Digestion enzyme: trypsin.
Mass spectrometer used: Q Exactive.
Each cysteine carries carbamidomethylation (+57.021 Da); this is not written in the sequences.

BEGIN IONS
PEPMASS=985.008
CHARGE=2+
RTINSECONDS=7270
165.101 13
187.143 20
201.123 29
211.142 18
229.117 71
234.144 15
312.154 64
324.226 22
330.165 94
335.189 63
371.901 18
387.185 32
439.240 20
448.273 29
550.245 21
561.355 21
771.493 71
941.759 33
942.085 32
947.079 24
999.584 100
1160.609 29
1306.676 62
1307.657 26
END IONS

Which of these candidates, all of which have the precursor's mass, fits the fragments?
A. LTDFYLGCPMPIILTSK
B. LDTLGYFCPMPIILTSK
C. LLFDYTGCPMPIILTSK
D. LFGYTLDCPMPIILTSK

Choose B, LDTLGYFCPMPIILTSK. The counts of b and y ions that match are 7 for A, 9 for B, 6 for C and 6 for D.

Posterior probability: 99%
Annotated peaks:
201.123 a2
211.142 int. PI
229.117 b2
234.144 y2
312.154 b3-H2O
324.226 int. PII
330.165 b3
335.189 y3
387.185 int. DTLG
448.273 y4
561.355 y5
771.493 y7
999.584 y9
1306.676 y11